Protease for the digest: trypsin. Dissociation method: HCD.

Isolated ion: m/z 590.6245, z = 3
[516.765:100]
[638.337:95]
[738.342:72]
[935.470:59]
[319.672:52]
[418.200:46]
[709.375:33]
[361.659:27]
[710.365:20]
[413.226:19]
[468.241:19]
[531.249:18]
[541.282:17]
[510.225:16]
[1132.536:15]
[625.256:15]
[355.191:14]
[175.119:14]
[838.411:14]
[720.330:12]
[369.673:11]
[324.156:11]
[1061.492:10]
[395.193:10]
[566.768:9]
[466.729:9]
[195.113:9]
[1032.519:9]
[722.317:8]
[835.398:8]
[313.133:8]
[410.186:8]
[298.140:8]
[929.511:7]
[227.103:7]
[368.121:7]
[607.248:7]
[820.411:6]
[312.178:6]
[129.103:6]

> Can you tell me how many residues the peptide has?
Length: 15 residues.

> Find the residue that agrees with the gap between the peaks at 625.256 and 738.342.
Observed difference: 113.086. Matching residue: leucine or isoleucine (L/I). Residue mass: 113.084.

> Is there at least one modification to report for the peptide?
No modification to report.

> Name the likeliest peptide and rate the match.
KEDHDLPPEAPQTHR
ID confidence: 99%
Other possibilities: none in contention

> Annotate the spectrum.
175.119 y1; 195.113 internal-PP; 227.103 internal-PE; 298.140 internal-PEA; 312.178 y2; 313.133 b5++; 319.672 y5++; 324.156 internal-PPE; 355.191 y6++; 368.121 internal-DHD; 369.673 b6++; 395.193 internal-PPEA; 413.226 y3; 418.200 b7++; 466.729 b8++; 468.241 y8++; 510.225 b4; 516.765 y9++; 531.249 b9++; 541.282 y4; 566.768 b10++; 607.248 b5-H2O; 625.256 b5; 638.337 y5; 709.375 y6; 720.330 b6-H2O; 738.342 b6; 820.411 y7-H2O; 835.398 b7; 838.411 y7; 935.470 y8; 1032.519 y9; 1061.492 b9; 1132.536 b10

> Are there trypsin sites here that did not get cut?
It contains 1, located after K1.

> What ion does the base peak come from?
The ion observed at m/z 516.765 is y9++. It represents the last 9 residues (PPEAPQTHR), charge 2+.